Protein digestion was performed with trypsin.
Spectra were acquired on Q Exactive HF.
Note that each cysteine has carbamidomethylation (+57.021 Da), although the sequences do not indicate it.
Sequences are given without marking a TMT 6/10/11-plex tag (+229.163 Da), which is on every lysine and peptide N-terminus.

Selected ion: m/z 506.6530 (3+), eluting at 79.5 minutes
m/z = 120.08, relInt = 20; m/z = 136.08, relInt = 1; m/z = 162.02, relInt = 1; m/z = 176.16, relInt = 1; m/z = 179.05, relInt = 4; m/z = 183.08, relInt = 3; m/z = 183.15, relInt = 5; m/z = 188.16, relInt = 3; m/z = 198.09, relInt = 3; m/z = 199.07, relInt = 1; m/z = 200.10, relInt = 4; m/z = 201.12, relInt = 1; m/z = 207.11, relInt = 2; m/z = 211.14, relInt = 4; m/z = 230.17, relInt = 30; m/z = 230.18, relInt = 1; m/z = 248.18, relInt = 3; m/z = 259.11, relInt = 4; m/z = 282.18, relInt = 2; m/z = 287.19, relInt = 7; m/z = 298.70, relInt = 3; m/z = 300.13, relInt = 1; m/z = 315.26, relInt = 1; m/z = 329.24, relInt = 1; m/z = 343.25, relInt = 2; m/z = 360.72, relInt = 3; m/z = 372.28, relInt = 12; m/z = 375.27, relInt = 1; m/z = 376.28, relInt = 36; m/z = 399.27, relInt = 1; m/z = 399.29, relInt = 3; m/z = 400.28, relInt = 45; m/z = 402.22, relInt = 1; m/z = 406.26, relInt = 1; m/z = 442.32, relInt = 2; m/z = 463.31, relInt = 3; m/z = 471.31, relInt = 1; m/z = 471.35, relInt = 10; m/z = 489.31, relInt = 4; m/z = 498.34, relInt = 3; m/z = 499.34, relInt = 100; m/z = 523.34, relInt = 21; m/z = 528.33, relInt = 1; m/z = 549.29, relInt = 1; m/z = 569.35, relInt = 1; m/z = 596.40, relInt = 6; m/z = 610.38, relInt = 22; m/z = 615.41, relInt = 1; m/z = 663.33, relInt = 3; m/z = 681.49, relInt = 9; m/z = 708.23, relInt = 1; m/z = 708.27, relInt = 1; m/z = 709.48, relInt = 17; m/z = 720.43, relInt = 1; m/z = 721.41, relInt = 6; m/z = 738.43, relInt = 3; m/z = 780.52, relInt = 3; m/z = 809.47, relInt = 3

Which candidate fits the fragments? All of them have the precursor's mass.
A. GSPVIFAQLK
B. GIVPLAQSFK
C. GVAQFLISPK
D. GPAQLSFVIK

Pick B, GIVPLAQSFK.

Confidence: 0.99
Ion assignments: 376.28 = y1+, 523.34 = y2+, 610.38 = y3+, 738.43 = y4+, 809.47 = y5+, 287.19 = b1+, 400.28 = b2+, 499.34 = b3+, 596.40 = b4+, 709.48 = b5+, 780.52 = b6+, 720.43 = y4-H2O+, 721.41 = y4-NH3+, 360.72 = y4-H2O++, 372.28 = a2+, 471.35 = a3+, 681.49 = a5+, 183.15 = PL-CO internal, 200.10 = AQ internal, 211.14 = PL internal, 282.18 = PLA internal, 120.08 = imm F, 230.17 = cleaved tag